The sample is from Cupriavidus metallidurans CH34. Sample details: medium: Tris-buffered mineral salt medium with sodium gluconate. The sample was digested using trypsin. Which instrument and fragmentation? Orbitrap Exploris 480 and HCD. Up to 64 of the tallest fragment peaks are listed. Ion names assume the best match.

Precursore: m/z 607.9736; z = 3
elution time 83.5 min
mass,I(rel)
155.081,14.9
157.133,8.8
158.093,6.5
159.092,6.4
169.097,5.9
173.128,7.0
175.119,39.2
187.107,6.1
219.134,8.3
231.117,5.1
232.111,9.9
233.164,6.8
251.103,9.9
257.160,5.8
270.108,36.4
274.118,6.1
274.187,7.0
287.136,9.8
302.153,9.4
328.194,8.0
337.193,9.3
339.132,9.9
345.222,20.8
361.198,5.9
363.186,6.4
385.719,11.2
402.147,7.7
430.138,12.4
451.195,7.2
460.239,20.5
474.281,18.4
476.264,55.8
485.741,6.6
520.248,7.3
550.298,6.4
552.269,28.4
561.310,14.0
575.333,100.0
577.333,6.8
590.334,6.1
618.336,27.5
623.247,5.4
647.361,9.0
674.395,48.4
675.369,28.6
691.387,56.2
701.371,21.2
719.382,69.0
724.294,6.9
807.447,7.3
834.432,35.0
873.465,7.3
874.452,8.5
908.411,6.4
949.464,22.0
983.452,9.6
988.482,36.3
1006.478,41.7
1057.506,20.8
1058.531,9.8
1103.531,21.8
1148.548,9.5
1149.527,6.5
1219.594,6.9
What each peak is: y1 at 175.119 | y2 at 274.187 | y3 at 345.222 | y4 at 476.264 | y5 at 575.333 | y6 at 674.395 | y7 at 834.432 | y8 at 949.464 | y9 at 1006.478 | y10 at 1103.531 | y10^2 at 552.269 | b3 at 361.198 | b4 at 474.281 | b5 at 561.310 | b6 at 618.336 | b7 at 719.382 | b10 at 988.482 | y1-NH3 at 158.093 | y2-NH3 at 257.160 | y3-NH3 at 328.194 | b7-H2O at 701.371 | b10-H2O^2 at 485.741 | a7 at 691.387 | internal-PG at 155.081 | internal-VM at 231.117 | internal-PGD at 270.108 | internal-VMA at 302.153 | internal-PGDC[Carbamidomethyl] at 430.138
Proposed peptide: RFGISGTPGDC[Carbamidomethyl]VVMAVR
Confidence in the match: 99%
PTMs: carbamidomethylation on C11
Error: -2.0 ppm
Intensity explained: 70%
Bond coverage: 14 of 16
Source protein: 5'-nucleotidase SurE (surE, Q1LG39)
Organism: Cupriavidus metallidurans